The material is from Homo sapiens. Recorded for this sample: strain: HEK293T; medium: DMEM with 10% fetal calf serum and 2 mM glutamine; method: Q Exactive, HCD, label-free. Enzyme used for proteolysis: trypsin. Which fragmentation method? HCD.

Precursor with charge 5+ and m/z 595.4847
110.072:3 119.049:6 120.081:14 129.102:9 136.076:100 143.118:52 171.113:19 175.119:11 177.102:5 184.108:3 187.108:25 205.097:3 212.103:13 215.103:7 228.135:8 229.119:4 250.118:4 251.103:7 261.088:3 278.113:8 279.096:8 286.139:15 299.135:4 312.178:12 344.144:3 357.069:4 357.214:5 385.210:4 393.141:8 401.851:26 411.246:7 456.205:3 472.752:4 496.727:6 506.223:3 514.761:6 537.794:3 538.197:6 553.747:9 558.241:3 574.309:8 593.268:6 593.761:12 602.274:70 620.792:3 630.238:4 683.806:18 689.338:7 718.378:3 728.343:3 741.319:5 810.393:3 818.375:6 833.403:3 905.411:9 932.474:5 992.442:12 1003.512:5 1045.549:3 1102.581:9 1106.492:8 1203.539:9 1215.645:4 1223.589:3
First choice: GLDVEDVKFVINYDYPNSSEDYVHR [very strong]
Mods: none
Theoretical neutral mass: 2972.3828 Da
Mass error: +1.4 ppm
Intensity explained: 88%
Organism: Homo sapiens
Peaks accounted for:
Imm-H	110.072
Imm-F	120.081
Imm-Y	136.076
a2	143.118
b2	171.113
y1	175.119
int PN-CO	184.108
int DV-CO	187.108
int PN	212.103
int DV	215.103
int IN	228.135
int LD	229.119
int NY-CO	250.118
int YD-CO	251.103
int NY	278.113
int YD	279.096
b3	286.139
int PNS	299.135
y2	312.178
int DVE	344.144
a4	357.214
b4	385.210
int NYD	393.141
y10^3	401.851
y3	411.246
y11^3	456.205
y8^2	496.727
int INYD	506.223
y9^2	553.747
y4	574.309
y10-H2O^2	593.268
y10-NH3^2	593.761
y10^2	602.274
int PNSSED	630.238
y11^2	683.806
y5	689.338
b7	728.343
y12^2	741.319
y6	818.375
y7	905.411
y8	992.442
b9	1003.512
b10	1102.581
y9	1106.492
y10	1203.539